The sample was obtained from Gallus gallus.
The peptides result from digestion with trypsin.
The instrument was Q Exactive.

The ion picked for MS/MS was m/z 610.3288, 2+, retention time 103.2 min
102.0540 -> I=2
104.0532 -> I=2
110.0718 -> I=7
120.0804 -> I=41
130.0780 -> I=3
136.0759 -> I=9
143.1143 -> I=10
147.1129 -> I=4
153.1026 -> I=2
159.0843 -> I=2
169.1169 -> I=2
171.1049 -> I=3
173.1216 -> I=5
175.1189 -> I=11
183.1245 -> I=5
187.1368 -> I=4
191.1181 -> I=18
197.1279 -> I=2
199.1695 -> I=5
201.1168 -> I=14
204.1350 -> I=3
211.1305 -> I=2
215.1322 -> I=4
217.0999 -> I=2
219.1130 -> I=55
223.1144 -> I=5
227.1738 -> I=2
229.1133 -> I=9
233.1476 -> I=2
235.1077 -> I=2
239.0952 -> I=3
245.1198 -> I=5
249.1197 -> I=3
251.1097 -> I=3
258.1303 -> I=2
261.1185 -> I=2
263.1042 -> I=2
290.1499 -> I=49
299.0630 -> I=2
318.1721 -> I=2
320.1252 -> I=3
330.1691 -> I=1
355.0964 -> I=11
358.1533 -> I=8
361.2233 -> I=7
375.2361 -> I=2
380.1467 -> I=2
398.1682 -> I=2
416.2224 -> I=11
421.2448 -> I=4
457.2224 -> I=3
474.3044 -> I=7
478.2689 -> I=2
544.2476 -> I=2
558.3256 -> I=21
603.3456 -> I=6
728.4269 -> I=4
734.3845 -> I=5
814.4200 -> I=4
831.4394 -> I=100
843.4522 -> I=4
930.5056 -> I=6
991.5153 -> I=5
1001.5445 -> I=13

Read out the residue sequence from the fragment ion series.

The precursor appears at m/z 610.3288 with charge 2+; its neutral mass is 1218.643 Da.

y ladder, read from the C-terminal end, beginning with water plus a proton (19.018):
y1 175.1189: +156.1011 = R
y3 375.2361: +200.1172 = possibly L/I + S, or T + V
y4 474.3044: +99.0683 = V
y5 603.3456: +129.0412 = E
y6 734.3845: +131.0389 = M
y7 831.4394: +97.0549 = P
y8 930.5056: +99.0662 = V
y9 1001.5445: +71.0389 = A
Whole peptide (MH+) minus the last y ion: 218.11 = possibly A + F

Here is the b series, read from the N-terminus and starting from a proton (1.007):
b2 219.1130: +218.1057 = possibly A + F
b3 290.1499: +71.0369 = A

So far the sequence reads [218.1057 Da]AVPMEV[200.1172 Da]R, with masses in place of the unread parts.

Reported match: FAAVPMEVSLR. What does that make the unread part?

218.1057 = FA (calculated 218.106)
200.1172 = SL (calculated 200.116)
Whole peptide: calculated 1218.643 Da, measured 1218.643.

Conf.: firm
Fragment matches:
175.1189 → y1
375.2361 → y3
474.3044 → y4
603.3456 → y5
734.3845 → y6
831.4394 → y7
416.2224 → y7++
930.5056 → y8
1001.5445 → y9
219.1130 → b2
290.1499 → b3
814.4200 → y7-NH3
191.1181 → a2
197.1279 → internal-VP
544.2476 → internal-PMEVS
102.0540 → imm(E)
104.0532 → imm(M)
120.0804 → imm(F)